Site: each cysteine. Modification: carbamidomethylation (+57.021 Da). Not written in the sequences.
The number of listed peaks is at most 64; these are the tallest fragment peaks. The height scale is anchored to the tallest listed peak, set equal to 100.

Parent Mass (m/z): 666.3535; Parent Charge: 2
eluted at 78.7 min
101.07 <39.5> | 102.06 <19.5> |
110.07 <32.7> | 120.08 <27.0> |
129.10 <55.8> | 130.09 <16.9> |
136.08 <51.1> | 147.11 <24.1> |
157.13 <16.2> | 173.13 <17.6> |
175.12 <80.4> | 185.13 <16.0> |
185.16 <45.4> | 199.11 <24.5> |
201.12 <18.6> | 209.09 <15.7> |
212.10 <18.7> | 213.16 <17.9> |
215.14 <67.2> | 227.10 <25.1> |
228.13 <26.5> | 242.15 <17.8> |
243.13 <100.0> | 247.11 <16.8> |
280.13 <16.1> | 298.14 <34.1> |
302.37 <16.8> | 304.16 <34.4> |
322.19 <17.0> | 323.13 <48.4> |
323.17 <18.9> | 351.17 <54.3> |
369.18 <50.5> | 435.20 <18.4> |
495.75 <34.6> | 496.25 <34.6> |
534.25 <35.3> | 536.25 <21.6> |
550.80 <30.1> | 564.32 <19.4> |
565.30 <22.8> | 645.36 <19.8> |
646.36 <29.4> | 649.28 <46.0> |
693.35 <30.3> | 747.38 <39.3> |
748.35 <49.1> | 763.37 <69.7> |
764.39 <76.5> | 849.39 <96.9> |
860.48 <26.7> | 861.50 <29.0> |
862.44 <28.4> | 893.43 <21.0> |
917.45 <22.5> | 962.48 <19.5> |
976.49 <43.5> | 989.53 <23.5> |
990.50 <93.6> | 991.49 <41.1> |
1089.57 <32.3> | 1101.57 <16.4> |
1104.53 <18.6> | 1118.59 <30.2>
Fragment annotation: 243.13 [b2], 763.37 [y6], 215.14 [a2], 129.10 [y1-H2O], 976.49 [y8], 101.07 [Q immonium], 1089.57 [y9], 862.44 [y7], 147.11 [y1], 536.25 [y4], 102.06 [E immonium], 435.20 [y3], 130.09 [y1-NH3]
Sequence: IEINVLNTCQK 0.99
Modified residues: only the fixed ones
Theoretical neutral mass: 1330.6915 Da
Mass error: +0.7 ppm
Bonds covered: 7 of 10
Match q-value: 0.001
Observed mass: 1330.692 Da

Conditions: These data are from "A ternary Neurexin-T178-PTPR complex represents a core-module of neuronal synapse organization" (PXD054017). The study's record names Mus musculus and Rattus norvegicus. Recorded for this sample: material: brain membrane fraction; treatment: none (input membranes); method: Q Exactive HF-X, HCD top25. Proteolysis: trypsin. Tandem mass spectra were obtained by HCD.